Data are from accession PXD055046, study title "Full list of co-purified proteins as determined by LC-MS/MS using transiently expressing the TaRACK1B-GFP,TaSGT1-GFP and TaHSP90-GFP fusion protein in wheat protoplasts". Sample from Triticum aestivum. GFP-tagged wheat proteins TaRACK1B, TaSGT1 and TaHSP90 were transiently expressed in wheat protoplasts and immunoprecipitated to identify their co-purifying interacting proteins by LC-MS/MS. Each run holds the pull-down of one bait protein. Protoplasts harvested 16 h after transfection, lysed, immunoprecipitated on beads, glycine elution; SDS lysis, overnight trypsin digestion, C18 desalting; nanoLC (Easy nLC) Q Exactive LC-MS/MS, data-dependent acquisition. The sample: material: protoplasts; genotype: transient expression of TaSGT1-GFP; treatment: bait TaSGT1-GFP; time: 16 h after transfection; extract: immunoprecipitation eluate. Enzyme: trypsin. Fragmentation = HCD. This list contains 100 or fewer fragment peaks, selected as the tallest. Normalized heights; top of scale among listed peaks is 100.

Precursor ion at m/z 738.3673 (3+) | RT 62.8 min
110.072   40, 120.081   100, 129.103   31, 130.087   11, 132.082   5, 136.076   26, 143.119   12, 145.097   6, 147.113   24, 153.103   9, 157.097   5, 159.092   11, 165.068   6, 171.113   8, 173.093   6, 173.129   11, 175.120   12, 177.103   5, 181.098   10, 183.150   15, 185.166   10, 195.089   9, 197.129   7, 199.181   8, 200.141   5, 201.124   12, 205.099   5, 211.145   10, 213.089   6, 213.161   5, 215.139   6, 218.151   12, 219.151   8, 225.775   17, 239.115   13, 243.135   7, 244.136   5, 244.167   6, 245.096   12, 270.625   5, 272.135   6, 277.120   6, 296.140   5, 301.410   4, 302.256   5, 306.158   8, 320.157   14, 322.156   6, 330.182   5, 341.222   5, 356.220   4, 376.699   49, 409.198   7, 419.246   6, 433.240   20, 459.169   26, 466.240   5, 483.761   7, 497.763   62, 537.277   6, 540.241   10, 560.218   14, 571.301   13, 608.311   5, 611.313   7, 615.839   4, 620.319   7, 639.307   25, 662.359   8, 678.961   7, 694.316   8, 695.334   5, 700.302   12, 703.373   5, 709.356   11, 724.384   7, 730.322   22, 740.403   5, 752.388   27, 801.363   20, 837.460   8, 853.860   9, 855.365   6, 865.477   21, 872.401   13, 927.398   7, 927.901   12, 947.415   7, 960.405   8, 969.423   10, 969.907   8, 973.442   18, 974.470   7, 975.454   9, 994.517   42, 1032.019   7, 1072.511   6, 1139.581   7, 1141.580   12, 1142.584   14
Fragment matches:
| m/z | ion |
|---|---|
| 459.169 | y4 |
| 560.218 | y5 +T |
| 730.322 | y7 +GI |
| 801.363 | y8 +A |
| 872.401 | y9 +A |
| 973.442 | y10 +T |
| 1072.511 | y11 +V |
| 272.135 | b2 +RD |
| 409.198 | b3 +H |
| 205.099 | b3++ |
| 540.241 | b4 +M |
| 270.625 | b4++ |
| 639.307 | b5 +V |
| 320.157 | b5++ |
| 752.388 | b6 +L |
| 376.699 | b6++ |
| 865.477 | b7 +L |
| 433.240 | b7++ |
| 994.517 | b8 +E |
| 497.763 | b8++ |
| 1141.580 | b9 +F |
| 571.301 | b9++ |
| 662.359 | b11-H2O++ |
| 1032.019 | b19-NH3++ |
| 611.313 | a5 |
| 143.119 | internal GI-CO |
| 145.097 | internal TA-CO |
| 171.113 | internal GI |
| 173.093 | internal TA |
| 173.129 | internal VT-CO |
| 185.166 | internal VL-CO |
| 195.089 | internal HG |
| 197.129 | internal IT-H2O |
| 201.124 | internal VT |
| 213.161 | internal VL |
| 215.139 | internal IT |
| 239.115 | internal TH |
| 243.135 | internal LE |
| 277.120 | internal EF |
| 356.220 | internal LLE |
| 110.072 | imm(H) |
| 120.081 | imm(F) |
| 1142.584 | b9 13C |
Proposed peptide: RDHMVLLEFVTAAGITHGMD
Assignment confidence: very strong
Formula: C96H153N27O29S2; Monoisotopic mass: 2212.0769 Da; Matched intensity: 60%; Backbone bonds with an ion: 14 of 19; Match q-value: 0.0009; Protein match: Green fluorescent protein (GFP, P42212); Residues: 215-234; Observed mass: 2212.080 Da; Termini: one end was not made by the enzyme